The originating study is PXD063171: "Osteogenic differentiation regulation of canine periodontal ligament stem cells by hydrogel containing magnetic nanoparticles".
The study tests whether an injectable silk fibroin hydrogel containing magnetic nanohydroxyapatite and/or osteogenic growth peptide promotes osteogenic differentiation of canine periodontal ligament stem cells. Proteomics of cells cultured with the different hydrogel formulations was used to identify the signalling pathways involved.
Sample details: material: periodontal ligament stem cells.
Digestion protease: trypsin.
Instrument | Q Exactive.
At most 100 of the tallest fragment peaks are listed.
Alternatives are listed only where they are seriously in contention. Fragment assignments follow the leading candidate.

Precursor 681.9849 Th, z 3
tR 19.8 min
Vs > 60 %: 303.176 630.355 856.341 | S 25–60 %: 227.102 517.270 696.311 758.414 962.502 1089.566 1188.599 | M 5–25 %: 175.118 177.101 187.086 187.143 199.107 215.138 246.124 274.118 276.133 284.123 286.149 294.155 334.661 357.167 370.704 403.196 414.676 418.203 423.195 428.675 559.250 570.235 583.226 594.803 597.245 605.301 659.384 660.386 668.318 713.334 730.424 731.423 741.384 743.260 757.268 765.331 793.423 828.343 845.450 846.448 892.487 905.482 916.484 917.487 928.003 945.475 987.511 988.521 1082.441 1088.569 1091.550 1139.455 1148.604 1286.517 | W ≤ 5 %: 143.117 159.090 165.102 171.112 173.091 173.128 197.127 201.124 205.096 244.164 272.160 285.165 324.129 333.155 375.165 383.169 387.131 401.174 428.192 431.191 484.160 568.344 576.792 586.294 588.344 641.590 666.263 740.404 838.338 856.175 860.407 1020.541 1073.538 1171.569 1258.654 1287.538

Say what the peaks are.
175.118 y1+, 177.101 GF-CO internal, 199.107 PE-CO internal, 205.096 GF internal, 227.102 PE internal, 276.133 FQ internal, 284.123 PEG internal, 285.165 y2-H2O+, 286.149 y2-NH3+, 294.155 b3+, 303.176 y2+, 324.129 GHE internal, 333.155 GFQ internal, 370.704 y6-H2O++, 387.131 C[Carbamidomethyl]PE internal, 401.174 y3-NH3+, 418.203 y3+, 423.195 b4+, 428.675 b7++, 431.191 PEGF internal, 484.160 GHEC[Carbamidomethyl] internal, 517.270 y4+, 559.250 PEGFQ internal, 570.235 b10++, 583.226 b5+, 586.294 y10-NH3++, 594.803 y10++, 630.355 y5+, 668.318 a6+, 696.311 b6+, 740.404 y6-H2O+, 741.384 y6-NH3+, 758.414 y6+, 828.343 a7+, 838.338 b7-H2O+, 856.341 b7+, 905.482 y7+, 945.475 y8-NH3+, 962.502 y8+, 1073.538 y9-H2O+, 1082.441 b9+, 1091.550 y9+, 1139.455 b10+, 1171.569 y10-NH3+, 1188.599 y10+, 1286.517 b11+

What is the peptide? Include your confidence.
VGHEC[Carbamidomethyl]LC[Carbamidomethyl]PEGFQLVDQR (99%)
Probably mixed in: SWTAADAAAQITR, charge 2, m/z 681.34; its peaks: 274.118 b2+, 375.165 b3+, 588.344 y5+, 659.384 y6+, 845.450 y8+, 916.484 y9+, 1088.569 y11+